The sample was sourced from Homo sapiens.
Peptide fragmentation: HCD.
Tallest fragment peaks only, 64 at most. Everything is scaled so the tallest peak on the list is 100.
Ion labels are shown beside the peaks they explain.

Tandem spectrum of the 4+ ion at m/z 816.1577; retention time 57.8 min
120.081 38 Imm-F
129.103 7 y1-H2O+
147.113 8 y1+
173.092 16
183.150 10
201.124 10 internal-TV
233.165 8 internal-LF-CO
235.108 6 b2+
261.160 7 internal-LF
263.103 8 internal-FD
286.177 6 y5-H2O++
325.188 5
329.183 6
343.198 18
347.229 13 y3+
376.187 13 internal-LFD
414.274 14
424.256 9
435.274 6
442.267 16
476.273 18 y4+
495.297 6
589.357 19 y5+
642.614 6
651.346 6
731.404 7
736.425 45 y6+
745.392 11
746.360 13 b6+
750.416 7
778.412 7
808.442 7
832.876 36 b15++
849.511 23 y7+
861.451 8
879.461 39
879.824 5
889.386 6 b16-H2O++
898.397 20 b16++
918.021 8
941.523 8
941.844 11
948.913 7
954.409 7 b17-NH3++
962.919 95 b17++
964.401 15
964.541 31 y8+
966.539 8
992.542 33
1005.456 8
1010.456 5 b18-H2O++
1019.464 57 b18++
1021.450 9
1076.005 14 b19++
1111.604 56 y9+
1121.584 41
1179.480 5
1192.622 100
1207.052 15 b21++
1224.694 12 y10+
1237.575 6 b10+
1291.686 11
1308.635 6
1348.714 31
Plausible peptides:
1. FSVQFHPEHQAGPSDMELLFDIFLETVK [99%]
Modified residues: none
Monoisotopic mass: 3260.5852 Da
Precursor error: +5.0 ppm
Matched intensity: 54%
Bond coverage: 15 of 27
Protein match: Multifunctional protein CAD (CAD, P27708)
Position in protein: 331-358
Species: Homo sapiens
Observed mass: 3260.602 Da
Residues whose order the peaks leave open: F1-S2, V3-H6, P7-Q10, A11-D15, T26-V27